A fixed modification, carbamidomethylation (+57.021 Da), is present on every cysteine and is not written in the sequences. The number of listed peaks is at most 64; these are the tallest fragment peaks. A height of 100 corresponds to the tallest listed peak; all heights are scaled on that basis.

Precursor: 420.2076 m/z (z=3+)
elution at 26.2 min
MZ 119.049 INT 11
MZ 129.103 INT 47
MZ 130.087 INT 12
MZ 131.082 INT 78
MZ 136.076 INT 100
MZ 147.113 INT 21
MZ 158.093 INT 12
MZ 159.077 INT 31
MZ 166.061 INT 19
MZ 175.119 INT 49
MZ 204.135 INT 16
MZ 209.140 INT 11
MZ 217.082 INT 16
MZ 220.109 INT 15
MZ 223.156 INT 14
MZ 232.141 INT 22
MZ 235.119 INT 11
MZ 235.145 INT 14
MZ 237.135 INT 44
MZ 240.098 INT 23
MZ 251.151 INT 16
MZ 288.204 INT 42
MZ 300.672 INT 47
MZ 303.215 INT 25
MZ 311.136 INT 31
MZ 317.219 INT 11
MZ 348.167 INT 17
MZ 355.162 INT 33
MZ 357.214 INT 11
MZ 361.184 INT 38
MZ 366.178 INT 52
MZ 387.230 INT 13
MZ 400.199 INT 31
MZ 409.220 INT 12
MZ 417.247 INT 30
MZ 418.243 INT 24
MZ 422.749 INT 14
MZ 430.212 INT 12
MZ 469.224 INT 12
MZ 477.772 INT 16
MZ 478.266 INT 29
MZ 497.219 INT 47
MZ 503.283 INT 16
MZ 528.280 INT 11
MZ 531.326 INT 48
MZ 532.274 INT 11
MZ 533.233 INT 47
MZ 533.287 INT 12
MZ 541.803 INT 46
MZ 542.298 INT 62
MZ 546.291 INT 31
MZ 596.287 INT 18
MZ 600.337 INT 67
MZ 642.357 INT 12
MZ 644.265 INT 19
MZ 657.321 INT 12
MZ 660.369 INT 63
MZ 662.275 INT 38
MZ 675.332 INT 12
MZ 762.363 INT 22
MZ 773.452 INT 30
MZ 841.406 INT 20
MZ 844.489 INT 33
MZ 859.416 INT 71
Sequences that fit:
1. YVHPSEEELR, probability 0.99
Formula: C55H83N15O19
Monoisotopic mass: 1257.5990 Da
Matched intensity: 26%
Bonds covered: 7 of 9
Order not shown by the fragments: Y1-H3
Peak assignments:
- Imm-Y, 136.076
- y1-NH3+, 158.093
- y1+, 175.119
- a2+, 235.145
- y2+, 288.204
- b3+, 400.199
- y3+, 417.247
- y7++, 430.212
- y4-H2O+, 528.280
- y4+, 546.291
- y5-H2O+, 657.321
- y5+, 675.332
- y6+, 762.363
- y7-H2O+, 841.406
- y7+, 859.416
Further peaks fit a co-eluting peptide: SAQQALELDRK, 3+, precursor 420.23. Ions: y1+ 147.113, b2+ 159.077, y2+ 303.215, y3+ 418.243, y4+ 531.326, y5+ 660.369, y6+ 773.452, y7+ 844.489

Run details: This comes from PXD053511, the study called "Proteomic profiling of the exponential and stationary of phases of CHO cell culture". Organism(s): Cricetulus griseus. Conditions of this sample: strain: CHO-K1GS (non-antibody producing); material: cell pellet; medium: CD FortiCHO with 4 mM L-glutamine; treatment: cycloheximide before harvest; dose: 100 µg/ml for 5 min; time: 96 h (exponential phase). Digestion was done with trypsin. Spectra were acquired by HCD fragmentation; the instrument was Orbitrap Eclipse.